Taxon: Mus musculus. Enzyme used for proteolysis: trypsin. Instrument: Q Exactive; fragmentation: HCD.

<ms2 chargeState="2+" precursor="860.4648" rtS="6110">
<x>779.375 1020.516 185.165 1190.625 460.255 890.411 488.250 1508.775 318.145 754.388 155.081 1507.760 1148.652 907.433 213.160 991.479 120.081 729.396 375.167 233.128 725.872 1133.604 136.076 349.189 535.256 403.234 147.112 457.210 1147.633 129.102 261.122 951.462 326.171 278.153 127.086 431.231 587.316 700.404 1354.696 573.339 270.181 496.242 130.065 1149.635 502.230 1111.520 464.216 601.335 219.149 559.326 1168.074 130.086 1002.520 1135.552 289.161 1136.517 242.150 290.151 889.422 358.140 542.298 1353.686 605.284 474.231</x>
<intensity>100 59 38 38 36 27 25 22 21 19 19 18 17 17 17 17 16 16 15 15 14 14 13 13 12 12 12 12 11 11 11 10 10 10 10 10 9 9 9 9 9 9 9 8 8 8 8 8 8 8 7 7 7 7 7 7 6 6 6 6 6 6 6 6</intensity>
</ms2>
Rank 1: IVGPYGILQPFADAMK (secure)
Modified residues: none
Formula: C81H126N18O21S
Error: +4.9 ppm
Backbone bonds with an ion: 13 of 15
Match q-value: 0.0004
Neutral mass: 1718.915 Da
Ion assignments: 120.081: immonium F, 127.086: internal GP-CO, 129.102: y1-H2O+, 130.086: y1-NH3+, 136.076: immonium Y, 147.112: y1+, 155.081: internal GP, 185.165: a2+, 213.160: b2+, 242.150: internal LQ, 261.122: y2-NH3+, 270.181: b3+, 278.153: y2+, 318.145: internal GPY, 349.189: y3+, 375.167: internal GPYG, 431.231: internal PYGI, 464.216: y4+, 502.230: internal PFADA, 535.256: y5+, 559.326: a6+, 587.316: b6+, 700.404: b7+, 725.872: y13++, 754.388: y14++, 779.375: y7+, 889.422: y8-H2O+, 890.411: y8-NH3+, 907.433: y8+, 1020.516: y9+, 1133.604: y10+, 1190.625: y11+, 1353.686: y12+, 1354.696: b13-NH3+, 1507.760: y14+, 1508.775: y14+ M+1